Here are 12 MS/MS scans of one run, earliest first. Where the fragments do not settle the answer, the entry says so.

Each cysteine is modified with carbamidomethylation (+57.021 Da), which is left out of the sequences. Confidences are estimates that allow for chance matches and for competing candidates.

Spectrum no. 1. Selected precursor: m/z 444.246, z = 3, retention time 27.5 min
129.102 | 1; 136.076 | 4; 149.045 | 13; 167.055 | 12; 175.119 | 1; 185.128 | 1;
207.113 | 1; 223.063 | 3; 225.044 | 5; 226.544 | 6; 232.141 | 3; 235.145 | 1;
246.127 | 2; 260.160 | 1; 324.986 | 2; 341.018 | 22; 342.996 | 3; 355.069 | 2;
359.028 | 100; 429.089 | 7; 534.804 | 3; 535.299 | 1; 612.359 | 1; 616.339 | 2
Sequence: VYALNRPAVDGR (probable)
What each peak is:
* 136.076 = imm Y
* 175.119 = y1
* 232.141 = y2
* 235.145 = a2
* 534.804 = y10++
* 616.339 = y11++

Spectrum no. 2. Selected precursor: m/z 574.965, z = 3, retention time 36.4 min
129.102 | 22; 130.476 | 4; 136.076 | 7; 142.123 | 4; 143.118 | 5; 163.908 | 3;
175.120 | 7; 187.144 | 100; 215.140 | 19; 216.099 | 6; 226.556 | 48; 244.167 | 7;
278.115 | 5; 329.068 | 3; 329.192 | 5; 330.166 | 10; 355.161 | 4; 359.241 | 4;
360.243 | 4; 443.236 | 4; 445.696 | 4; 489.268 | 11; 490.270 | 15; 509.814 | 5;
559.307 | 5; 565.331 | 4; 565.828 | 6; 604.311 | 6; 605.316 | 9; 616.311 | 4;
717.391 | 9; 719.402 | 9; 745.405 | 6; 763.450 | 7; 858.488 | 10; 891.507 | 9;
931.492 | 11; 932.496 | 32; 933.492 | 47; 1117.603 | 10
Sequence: ITNYNPEQSLYRPK (probable)
What each peak is:
* 129.102 = y1-H2O
* 136.076 = imm Y
* 187.144 = a2
* 215.140 = b2
* 244.167 = y2
* 355.161 = int PEQ
* 559.307 = y9++
* 763.450 = y6
* 891.507 = y7
* 1117.603 = y9

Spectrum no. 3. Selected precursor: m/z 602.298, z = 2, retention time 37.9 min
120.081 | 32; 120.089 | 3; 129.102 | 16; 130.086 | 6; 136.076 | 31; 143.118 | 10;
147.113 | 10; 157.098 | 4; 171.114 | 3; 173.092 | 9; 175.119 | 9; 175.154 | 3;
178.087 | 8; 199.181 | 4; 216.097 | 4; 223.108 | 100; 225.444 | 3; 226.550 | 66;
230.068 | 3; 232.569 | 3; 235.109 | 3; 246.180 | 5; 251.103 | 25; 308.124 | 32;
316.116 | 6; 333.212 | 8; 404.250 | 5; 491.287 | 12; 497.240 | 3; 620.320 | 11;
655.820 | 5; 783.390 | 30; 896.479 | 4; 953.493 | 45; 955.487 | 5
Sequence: SYGLYESASVK (confident)
What each peak is:
* 129.102 = y1-H2O
* 130.086 = y1-NH3
* 136.076 = imm Y
* 143.118 = int GL-CO
* 147.113 = y1
* 171.114 = int GL
* 223.108 = a2
* 246.180 = y2
* 251.103 = b2
* 308.124 = b3
* 333.212 = y3
* 404.250 = y4
* 491.287 = y5
* 497.240 = int YGLY
* 620.320 = y6
* 783.390 = y7
* 896.479 = y8
* 953.493 = y9

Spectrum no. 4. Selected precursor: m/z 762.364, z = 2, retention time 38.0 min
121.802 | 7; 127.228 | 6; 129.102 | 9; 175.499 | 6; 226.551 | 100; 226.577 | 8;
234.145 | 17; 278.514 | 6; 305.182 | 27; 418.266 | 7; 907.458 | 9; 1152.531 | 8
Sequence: IGNSGGMM(+15.99)DNIIASK (likely); or IGNSGGM(+15.99)MDNIIASK (unlikely)
What each peak is for the leading candidate:
* 129.102 = y1-H2O
* 234.145 = y2
* 305.182 = y3
* 418.266 = y4
* 907.458 = y8
* 1152.531 = y11

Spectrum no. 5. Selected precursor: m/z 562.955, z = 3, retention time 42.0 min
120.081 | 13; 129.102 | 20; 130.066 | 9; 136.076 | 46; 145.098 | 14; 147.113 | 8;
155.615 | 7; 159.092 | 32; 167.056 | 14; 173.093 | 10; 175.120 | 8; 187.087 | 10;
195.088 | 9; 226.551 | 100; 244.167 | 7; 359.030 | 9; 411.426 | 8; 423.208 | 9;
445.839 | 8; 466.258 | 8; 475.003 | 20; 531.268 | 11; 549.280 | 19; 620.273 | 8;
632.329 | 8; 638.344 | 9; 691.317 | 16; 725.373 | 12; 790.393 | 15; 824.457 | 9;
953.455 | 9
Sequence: GHTGPVWQVSWAHPK (confident)
What each peak is:
* 129.102 = y1-H2O
* 147.113 = y1
* 159.092 = imm W
* 195.088 = b2
* 244.167 = y2
* 423.208 = b8-H2O++
* 531.268 = b6-H2O
* 549.280 = b6
* 638.344 = y5
* 725.373 = y6
* 824.457 = y7

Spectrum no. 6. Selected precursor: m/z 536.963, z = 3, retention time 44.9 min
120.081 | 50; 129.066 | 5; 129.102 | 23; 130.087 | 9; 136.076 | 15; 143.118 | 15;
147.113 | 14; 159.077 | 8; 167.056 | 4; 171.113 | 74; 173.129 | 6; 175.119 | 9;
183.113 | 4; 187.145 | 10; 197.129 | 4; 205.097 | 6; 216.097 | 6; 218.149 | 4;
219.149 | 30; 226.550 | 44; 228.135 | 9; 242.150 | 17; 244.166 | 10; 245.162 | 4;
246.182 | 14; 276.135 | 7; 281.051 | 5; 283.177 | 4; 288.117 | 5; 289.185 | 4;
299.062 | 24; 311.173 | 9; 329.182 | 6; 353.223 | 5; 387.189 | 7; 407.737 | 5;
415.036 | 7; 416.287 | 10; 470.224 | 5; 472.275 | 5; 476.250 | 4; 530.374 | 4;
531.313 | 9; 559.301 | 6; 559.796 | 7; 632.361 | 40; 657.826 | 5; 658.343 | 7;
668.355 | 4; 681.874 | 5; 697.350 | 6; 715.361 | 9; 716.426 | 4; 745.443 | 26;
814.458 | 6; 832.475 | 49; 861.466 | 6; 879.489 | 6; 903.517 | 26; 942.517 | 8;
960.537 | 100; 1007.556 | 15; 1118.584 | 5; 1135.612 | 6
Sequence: VFGAVQGAYADKLAAK (confident)
What each peak is:
* 120.081 = imm F
* 129.102 = y1-H2O
* 130.087 = y1-NH3
* 136.076 = imm Y
* 147.113 = y1
* 218.149 = y2
* 219.149 = a2
* 228.135 = int GAV
* 276.135 = int FGA
* 289.185 = y3
* 530.374 = y5
* 559.301 = y11-H2O++
* 559.796 = y11-NH3++
* 681.874 = y14++
* 716.426 = y7
* 861.466 = y8-H2O
* 879.489 = y8
* 1007.556 = y10
* 1118.584 = y11-NH3
* 1135.612 = y11

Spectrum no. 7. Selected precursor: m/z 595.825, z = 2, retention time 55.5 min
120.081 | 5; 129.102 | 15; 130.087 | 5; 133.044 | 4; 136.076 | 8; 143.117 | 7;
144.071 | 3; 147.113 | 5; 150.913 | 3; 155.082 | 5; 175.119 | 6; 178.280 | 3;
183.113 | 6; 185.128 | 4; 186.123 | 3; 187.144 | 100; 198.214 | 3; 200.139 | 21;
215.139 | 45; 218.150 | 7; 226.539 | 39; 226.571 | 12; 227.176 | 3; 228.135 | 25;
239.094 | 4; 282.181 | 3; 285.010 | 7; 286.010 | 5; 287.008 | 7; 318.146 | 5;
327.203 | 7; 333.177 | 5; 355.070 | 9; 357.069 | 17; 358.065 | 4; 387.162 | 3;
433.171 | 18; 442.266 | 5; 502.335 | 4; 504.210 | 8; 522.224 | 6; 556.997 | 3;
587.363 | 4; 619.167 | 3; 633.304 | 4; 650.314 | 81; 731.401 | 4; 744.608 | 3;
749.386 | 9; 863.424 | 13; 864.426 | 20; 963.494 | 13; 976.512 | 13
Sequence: TLLNVPGYDAK (confident)
What each peak is:
* 129.102 = y1-H2O
* 130.087 = y1-NH3
* 136.076 = imm Y
* 147.113 = y1
* 155.082 = int PG
* 187.144 = a2
* 200.139 = y2-H2O
* 215.139 = b2
* 218.150 = y2
* 227.176 = int LL
* 318.146 = int PGY
* 333.177 = y3
* 433.171 = int PGYD
* 442.266 = b4
* 504.210 = int PGYDA
* 650.314 = y6
* 749.386 = y7
* 863.424 = y8
* 976.512 = y9
Likely also present: NLVCSDLLTR, charge 2, m/z 595.81; its peaks: y1 175.119, b2 228.135, b3 327.203, y4 502.335, y7 864.426, y8 963.494

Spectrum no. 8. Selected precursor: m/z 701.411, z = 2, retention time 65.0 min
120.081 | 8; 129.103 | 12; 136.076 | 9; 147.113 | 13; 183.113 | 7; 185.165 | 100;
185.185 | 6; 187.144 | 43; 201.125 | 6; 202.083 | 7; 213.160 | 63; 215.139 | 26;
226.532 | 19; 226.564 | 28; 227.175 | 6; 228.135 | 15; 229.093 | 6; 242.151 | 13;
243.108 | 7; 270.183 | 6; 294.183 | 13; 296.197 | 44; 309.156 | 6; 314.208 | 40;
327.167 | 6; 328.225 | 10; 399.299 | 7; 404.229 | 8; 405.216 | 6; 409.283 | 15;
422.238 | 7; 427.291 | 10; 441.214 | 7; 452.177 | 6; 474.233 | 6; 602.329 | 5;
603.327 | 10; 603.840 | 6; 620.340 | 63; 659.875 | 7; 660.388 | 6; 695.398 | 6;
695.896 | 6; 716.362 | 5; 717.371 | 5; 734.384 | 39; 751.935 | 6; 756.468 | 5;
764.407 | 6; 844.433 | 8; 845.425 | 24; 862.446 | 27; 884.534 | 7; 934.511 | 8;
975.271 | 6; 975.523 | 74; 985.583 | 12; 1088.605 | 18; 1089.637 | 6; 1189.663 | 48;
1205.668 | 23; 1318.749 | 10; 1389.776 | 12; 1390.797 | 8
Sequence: LVTILQNPTQFK (possible); or IVTILQNPTQFK (possible)
What each peak is for the leading candidate:
* 120.081 = imm F
* 129.103 = y1-H2O
* 147.113 = y1
* 183.113 = int VT-H2O
* 185.165 = a2
* 187.144 = int TI-CO
* 201.125 = int VT
* 213.160 = b2
* 215.139 = int TI
* 227.175 = int IL
* 242.151 = int LQ
* 243.108 = int QN
* 294.183 = y2
* 296.197 = b3-H2O
* 309.156 = int PTQ-H2O
* 314.208 = b3
* 327.167 = int PTQ
* 328.225 = int TIL
* 399.299 = a4
* 404.229 = y3-H2O
* 405.216 = y3-NH3
* 409.283 = b4-H2O
* 422.238 = y3
* 427.291 = b4
* 474.233 = int PTQF
* 602.329 = y5-H2O
* 620.340 = y5
* 716.362 = y6-H2O
* 717.371 = y6-NH3
* 734.384 = y6
* 844.433 = y7-H2O
* 845.425 = y7-NH3
* 862.446 = y7
* 975.523 = y8
* 1088.605 = y9
* 1189.663 = y10
Likely also present: INNSGILALGYTQSLRPGVK, charge 3, m/z 701.06; its peaks: b2 228.135, y7 756.468, y8 884.534, y9 985.583, y11 1205.668, y12 1318.749, y13 1389.776

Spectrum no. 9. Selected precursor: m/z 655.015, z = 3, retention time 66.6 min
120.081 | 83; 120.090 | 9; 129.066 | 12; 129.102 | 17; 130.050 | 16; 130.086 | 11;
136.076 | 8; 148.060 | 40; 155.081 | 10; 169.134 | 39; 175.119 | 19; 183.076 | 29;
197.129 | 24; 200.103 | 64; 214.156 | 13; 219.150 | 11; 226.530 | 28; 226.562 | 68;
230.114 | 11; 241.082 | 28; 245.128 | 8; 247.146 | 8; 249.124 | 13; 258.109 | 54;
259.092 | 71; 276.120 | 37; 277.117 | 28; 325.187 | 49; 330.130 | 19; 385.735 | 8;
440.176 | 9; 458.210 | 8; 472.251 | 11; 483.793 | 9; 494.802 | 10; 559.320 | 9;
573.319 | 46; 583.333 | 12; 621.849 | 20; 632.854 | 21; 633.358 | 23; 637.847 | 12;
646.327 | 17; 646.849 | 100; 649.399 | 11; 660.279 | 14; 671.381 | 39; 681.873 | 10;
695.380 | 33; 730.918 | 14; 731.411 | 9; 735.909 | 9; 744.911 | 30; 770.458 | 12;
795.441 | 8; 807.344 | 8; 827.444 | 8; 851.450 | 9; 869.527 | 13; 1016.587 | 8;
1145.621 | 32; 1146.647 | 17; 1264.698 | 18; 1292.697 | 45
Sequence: RLTGKDVVFEFPVQAQE (confident)
What each peak is:
* 120.081 = imm F
* 130.050 = y1-H2O
* 148.060 = y1
* 169.134 = int PV-CO
* 197.129 = int PV
* 200.103 = int QA
* 219.150 = int VF-CO
* 245.128 = int FP
* 247.146 = int VF
* 249.124 = int FE-CO
* 258.109 = y2-H2O
* 259.092 = y2-NH3
* 276.120 = y2
* 277.117 = int FE
* 325.187 = int PVQ
* 330.130 = y3-NH3
* 385.735 = b7++
* 472.251 = int FPVQ
* 573.319 = b10++
* 637.847 = b11-H2O++
* 646.849 = b11++
* 671.381 = b6
* 695.380 = b12++
* 735.909 = b13-H2O++
* 744.911 = b13++
* 770.458 = b7
* 869.527 = b8
* 1016.587 = b9
* 1145.621 = b10
* 1264.698 = a11
* 1292.697 = b11

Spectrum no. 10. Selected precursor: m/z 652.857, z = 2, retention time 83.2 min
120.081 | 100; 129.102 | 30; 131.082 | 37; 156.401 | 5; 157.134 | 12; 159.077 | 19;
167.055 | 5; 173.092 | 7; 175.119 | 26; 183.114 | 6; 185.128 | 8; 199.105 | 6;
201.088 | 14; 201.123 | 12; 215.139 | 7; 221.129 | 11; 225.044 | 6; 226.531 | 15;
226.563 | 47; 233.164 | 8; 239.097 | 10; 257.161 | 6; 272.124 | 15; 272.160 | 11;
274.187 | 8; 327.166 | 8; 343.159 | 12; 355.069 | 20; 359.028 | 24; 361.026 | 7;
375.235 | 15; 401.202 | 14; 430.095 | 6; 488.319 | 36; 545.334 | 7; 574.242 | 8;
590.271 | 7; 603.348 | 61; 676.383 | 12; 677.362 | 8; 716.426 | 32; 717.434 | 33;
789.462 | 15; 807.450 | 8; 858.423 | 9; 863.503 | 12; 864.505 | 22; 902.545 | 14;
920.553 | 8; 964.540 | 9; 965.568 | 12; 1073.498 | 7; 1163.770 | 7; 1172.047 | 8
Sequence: AEAMLIMASVIR (probable)
What each peak is:
* 173.092 = a2
* 175.119 = y1
* 201.088 = b2
* 272.124 = b3
* 545.334 = y5
* 676.383 = y6
* 789.462 = y7
* 902.545 = y8
Likely also present: SALEVKDDMTFLDLTVR, charge 3, m/z 651.67; its peaks: b2 159.077, b3 272.160, y2 274.187, y3 375.235, b4 401.202, y4 488.319, y5 603.348, y6 716.426, b8 858.423, y7 863.503, y8 964.540

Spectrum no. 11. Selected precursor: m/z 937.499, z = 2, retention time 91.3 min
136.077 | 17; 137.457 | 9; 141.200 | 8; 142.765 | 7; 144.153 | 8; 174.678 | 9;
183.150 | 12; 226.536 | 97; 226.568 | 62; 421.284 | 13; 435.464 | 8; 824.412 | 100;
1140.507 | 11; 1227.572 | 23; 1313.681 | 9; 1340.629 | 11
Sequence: IIPPILSGLSDSEDYVR (probable)
What each peak is:
* 136.077 = imm Y
* 421.284 = b4
* 824.412 = y15++
* 1140.507 = y10
* 1227.572 = y11
* 1340.629 = y12

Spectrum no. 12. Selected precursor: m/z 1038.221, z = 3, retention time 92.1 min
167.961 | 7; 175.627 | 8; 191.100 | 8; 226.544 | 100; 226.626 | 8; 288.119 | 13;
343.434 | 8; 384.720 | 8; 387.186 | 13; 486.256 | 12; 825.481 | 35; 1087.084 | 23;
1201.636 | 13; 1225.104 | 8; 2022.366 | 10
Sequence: SAEVVQVNLPAATGDMGILANHVPTIEPLR (possible)
What each peak is:
* 288.119 = b3
* 387.186 = b4
* 486.256 = b5
* 825.481 = y7
* 1087.084 = y21++

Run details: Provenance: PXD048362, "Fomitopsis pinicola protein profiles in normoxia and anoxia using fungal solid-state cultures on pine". The sample was sourced from Fomitopsis pinicola. Peptides were generated by digestion with trypsin. Mass spectrometer used: Orbitrap Exploris 480.